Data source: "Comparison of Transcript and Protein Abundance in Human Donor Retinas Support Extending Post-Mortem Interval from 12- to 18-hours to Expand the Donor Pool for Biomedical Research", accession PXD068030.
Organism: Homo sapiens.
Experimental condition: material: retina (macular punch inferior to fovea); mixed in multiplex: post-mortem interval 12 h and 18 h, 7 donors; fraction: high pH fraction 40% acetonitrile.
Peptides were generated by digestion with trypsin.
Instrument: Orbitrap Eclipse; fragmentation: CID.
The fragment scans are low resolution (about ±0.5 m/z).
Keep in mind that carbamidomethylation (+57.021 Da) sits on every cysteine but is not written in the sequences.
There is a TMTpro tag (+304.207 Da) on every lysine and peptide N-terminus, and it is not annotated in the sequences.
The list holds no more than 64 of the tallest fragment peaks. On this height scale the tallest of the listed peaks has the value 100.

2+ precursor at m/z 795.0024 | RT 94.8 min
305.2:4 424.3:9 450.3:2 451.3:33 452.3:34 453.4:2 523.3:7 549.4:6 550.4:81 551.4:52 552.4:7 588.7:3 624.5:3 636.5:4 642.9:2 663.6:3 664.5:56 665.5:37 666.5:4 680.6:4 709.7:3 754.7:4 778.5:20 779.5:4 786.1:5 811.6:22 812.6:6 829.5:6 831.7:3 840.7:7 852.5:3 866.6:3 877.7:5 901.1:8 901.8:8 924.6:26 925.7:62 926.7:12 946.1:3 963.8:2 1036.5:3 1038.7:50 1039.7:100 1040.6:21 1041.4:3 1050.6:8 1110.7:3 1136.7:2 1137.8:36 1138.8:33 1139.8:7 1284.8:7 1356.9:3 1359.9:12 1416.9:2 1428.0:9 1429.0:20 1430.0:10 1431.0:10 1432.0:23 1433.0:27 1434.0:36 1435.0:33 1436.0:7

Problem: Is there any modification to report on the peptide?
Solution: Negative.

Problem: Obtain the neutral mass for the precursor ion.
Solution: From (m/z − 1.00728) × 2 we get 1587.990 Da.

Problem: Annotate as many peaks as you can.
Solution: 451.3 y1, 550.4 y2, 665.5 y3, 778.5 y4, 925.7 y5, 1038.7 y6, 1137.8 y7, 452.3 b1, 664.5 b3, 811.6 b4, 924.6 b5, 1039.7 b6, 424.3 a1, 523.3 a2, 636.5 a3, 1110.7 a7, 786.1 prec-H2O++, 453.4 b1 isotope, 666.5 y3 isotope, 779.5 y4 isotope, 812.6 b4 isotope, 926.7 y5 isotope, 1040.6 b6 isotope

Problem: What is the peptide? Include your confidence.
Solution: FVIFLDVK
Match probability: 99%

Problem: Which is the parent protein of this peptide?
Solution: Alpha-crystallin A chain (CRYAA, P02489), residues 71 to 78.

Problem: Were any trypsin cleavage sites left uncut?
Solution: No site was missed.